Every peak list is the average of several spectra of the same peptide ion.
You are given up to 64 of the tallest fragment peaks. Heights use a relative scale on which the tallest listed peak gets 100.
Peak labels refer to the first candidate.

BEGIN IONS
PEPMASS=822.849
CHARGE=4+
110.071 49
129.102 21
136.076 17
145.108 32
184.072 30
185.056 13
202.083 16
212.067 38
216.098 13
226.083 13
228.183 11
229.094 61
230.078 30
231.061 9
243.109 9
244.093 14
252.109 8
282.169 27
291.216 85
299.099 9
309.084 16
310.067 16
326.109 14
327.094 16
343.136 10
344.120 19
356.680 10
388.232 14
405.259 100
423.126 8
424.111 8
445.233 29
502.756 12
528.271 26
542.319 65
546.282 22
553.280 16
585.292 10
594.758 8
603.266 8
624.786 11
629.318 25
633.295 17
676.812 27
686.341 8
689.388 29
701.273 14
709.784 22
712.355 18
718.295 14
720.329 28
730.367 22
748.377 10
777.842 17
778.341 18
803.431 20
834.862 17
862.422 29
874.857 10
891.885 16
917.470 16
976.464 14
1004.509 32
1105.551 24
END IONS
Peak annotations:
  110.071 Imm-H
  136.076 Imm-Y
  145.108 intact tag
  184.072 int. SN-H2O
  202.083 int. SN
  216.098 int. TN
  229.094 int. NN
  230.078 int. ND
  231.061 int. DD
  252.109 int. HN
  282.169 b1
  291.216 y1
  343.136 int. NNN
  344.120 int. NND
  388.232 y2-NH3
  405.259 y2
  445.233 b2
  502.756 y7++
  528.271 b3-H2O
  542.319 y3
  546.282 b3
  553.280 y8++
  594.758 b9-NH3++
  603.266 b9++
  624.786 y9-NH3++
  629.318 b4-H2O
  633.295 y9++
  676.812 y10++
  689.388 y4
  709.784 b11-NH3++
  718.295 b11++
  720.329 y11++
  730.367 b5-H2O
  748.377 b5
  777.842 y12++
  778.341 y12++ iso1
  803.431 y5
  834.862 y13++
  862.422 b6
  891.885 y14++
  917.470 y6
  976.464 b7
  1004.509 y7
  1105.551 y8
What it could be:
1. [iTRAQ4plex]-HYTTTNNNDDDANNDSSC[Carbamidomethyl]TSNNFHNK[iTRAQ4plex] (prob. 0.99)
Formula: C125[13C]6H194N42[15N]2O54S
Explained intensity: 80%
Bonds covered: 22 of 25
Order not shown by the fragments: N8-D9

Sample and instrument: Origin (species): Plasmodium falciparum. Fragmentation was done with HCD.